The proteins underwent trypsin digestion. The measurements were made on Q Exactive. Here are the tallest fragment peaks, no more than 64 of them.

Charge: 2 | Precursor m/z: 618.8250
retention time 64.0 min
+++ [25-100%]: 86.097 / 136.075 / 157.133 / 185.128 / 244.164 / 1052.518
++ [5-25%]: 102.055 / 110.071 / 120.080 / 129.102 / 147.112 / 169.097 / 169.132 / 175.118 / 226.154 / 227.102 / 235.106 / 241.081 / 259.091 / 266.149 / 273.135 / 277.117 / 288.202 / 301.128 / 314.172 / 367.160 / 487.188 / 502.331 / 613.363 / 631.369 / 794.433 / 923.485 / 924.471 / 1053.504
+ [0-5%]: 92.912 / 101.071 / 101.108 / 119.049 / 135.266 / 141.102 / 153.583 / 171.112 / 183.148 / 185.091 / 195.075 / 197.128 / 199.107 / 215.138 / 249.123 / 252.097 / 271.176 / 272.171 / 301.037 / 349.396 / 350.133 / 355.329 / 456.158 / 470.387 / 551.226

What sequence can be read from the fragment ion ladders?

Precursor m/z = 618.8250, charge = 2+, neutral mass = 1235.635 Da.

Reading from the C-terminal end, the y series starts at water plus a proton (19.018):
y1 175.118: +156.100 = R
y2 288.202: +113.084 = L/I
y4 502.331: +214.129 = a gap that may be L/I + T (this step gives no order)
y5 631.369: +129.038 = E
y6 794.433: +163.064 = Y
y7 923.485: +129.052 = E
y8 1052.518: +129.033 = E
How far from the last y ion to MH+? 184.12 = a gap that may be A + L/I (this step gives no order)

b ions, from the N-terminus, starting at a proton (1.007):
b2 185.128: +184.121 = a gap that may be A + L/I (this step gives no order)
b3 314.172: +129.044 = E

What the steps support is [gap 184.121]EEYE[gap 214.129]LR; they leave the rest open. Each L may be isoleucine.

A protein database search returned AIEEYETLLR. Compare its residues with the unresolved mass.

AI accounts for the 184.121 gap (calc. 184.121).
TL accounts for the 214.129 gap (calc. 214.132).
Calculated mass 1235.640 Da; observed 1235.635 Da.

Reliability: high, 99%
Fragment annotation: 86.097 imm L/I, 102.055 imm E, 136.075 imm Y, 157.133 a2, 175.118 y1, 185.128 b2, 197.128 int(TL-H2O), 215.138 int(TL), 241.081 int(EE-H2O), 259.091 int(EE), 271.176 y2-NH3, 288.202 y2, 314.172 b3, 502.331 y4, 613.363 y5-H2O, 631.369 y5, 794.433 y6, 923.485 y7, 1052.518 y8